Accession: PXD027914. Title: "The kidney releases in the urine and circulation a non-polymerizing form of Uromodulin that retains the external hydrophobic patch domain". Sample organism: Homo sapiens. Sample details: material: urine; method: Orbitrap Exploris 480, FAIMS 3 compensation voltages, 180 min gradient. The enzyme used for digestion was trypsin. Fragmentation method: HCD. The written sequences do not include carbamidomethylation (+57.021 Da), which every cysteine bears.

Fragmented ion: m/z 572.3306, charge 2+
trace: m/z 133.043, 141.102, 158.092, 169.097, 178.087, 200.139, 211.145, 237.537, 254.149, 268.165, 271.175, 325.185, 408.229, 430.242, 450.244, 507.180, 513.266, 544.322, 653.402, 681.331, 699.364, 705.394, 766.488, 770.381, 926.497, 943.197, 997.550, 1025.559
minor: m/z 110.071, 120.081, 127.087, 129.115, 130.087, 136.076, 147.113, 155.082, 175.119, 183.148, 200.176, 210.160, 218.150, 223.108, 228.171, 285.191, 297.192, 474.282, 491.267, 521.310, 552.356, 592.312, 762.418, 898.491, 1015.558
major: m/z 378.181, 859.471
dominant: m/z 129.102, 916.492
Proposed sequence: KVGPGLTLCAK
Assignment confidence: 99%
Monoisotopic mass: 1142.6482 Da
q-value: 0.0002
Species: Homo sapiens
Termini: one end was not made by the enzyme
Assignments:
| m/z | ion |
|---|---|
| 129.102 | y1-H2O |
| 916.492 | y9 |
| 859.471 | y8 |
| 378.181 | y3 |
| 592.312 | y5 |
| 147.113 | y1 |
| 1015.558 | y10 |
| 762.418 | y7 |
| 228.171 | b2 |
| 491.267 | y4 |
| 218.150 | y2 |
| 130.087 | y1-NH3 |
| 898.491 | y9-H2O |
| 155.082 | internal GP |
| 127.087 | internal GP-CO |
| 285.191 | b3 |
| 200.176 | a2 |
| 210.160 | b2-H2O |
| 552.356 | b6 |
| 705.394 | y6 |
| 430.242 | y8^2 |
| 766.488 | b8 |
| 133.043 | C(cam) immonium |
| 268.165 | b3-NH3 |
| 997.550 | b10 |
| 653.402 | b7 |
| 254.149 | internal VGP |
| 200.139 | y2-H2O |
| 450.244 | y9-NH3^2 |
| 325.185 | internal GPGL |
| 211.145 | b2-NH3 |